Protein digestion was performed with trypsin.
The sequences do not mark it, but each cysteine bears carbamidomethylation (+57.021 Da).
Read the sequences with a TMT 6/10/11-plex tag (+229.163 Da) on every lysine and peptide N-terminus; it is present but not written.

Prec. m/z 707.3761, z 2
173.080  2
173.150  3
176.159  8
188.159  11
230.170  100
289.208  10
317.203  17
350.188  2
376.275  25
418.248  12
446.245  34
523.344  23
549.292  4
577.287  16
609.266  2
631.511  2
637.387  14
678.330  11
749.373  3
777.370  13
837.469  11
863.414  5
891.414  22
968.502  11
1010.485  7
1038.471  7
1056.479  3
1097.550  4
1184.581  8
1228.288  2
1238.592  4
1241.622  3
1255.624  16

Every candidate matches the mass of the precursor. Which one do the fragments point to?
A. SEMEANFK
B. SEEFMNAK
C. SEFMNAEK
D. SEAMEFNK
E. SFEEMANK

A, peptide SEMEANFK. Matched b and y ions stand at 12 for A, 6 for B, 6 for C, 8 for D and 4 for E.

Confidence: 99%
Annotated peaks: [(230.170, "whole tag"), (289.208, "a1"), (317.203, "b1"), (376.275, "y1"), (418.248, "a2"), (446.245, "b2"), (523.344, "y2"), (549.292, "a3"), (577.287, "b3"), (637.387, "y3"), (749.373, "a5"), (777.370, "b5"), (837.469, "y5"), (863.414, "a6"), (891.414, "b6"), (968.502, "y6"), (1010.485, "a7"), (1038.471, "b7"), (1097.550, "y7")]